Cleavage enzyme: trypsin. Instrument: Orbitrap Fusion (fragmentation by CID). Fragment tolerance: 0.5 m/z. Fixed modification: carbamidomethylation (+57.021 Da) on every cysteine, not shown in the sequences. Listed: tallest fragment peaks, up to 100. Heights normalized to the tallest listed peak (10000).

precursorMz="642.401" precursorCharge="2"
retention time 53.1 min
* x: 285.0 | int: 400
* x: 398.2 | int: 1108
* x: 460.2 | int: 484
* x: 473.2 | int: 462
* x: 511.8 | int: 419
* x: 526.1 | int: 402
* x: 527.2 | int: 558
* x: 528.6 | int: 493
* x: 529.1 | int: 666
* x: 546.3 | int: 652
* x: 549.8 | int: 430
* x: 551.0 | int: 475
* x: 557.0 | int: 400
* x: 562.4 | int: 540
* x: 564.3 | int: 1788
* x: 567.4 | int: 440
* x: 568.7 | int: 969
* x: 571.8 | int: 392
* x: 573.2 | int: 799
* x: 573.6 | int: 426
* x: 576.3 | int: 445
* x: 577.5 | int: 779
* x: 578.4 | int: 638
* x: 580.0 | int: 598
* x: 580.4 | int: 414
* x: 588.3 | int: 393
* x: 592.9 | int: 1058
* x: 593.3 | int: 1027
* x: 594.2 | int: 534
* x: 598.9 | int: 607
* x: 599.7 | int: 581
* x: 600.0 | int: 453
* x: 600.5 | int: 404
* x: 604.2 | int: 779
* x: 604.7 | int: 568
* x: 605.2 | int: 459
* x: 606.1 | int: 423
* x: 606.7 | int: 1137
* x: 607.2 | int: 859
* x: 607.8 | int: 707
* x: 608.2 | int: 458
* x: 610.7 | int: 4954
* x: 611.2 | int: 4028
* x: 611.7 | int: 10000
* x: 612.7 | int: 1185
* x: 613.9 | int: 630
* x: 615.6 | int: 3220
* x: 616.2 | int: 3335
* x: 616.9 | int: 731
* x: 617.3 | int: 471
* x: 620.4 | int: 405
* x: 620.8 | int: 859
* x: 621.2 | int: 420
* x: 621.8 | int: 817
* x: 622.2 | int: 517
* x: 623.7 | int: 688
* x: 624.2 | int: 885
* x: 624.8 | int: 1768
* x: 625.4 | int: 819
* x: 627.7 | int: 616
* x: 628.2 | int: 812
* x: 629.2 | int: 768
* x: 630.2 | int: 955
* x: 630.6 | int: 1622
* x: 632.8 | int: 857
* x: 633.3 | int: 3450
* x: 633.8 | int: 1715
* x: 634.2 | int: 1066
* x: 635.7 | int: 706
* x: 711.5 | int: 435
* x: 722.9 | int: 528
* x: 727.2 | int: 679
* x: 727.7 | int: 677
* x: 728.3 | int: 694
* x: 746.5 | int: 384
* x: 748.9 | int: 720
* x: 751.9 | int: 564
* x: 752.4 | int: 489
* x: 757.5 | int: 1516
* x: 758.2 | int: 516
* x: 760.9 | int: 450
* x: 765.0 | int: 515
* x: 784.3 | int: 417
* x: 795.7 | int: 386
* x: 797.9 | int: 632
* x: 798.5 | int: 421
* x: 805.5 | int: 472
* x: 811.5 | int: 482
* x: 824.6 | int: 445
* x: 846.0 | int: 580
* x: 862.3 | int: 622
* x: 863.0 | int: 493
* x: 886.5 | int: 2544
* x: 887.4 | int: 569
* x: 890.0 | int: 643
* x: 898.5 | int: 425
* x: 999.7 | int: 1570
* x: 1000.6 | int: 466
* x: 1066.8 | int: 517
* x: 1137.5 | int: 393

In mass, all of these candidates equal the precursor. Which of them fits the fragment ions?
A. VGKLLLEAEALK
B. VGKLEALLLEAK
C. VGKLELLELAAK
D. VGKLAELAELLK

B, VGKLEALLLEAK.

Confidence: 99%
Interpreted peaks: 398.2 b4; 460.2 y4; 527.2 b5; 564.3 y10^2; 573.2 y5; 580.4 b6-18; 592.9 y11^2; 633.3 precursor-18^2; 711.5 b7; 757.5 y7; 824.6 b8; 886.5 y8; 887.4 y8 isotope; 999.7 y9; 1000.6 y9 isotope; 1137.5 b11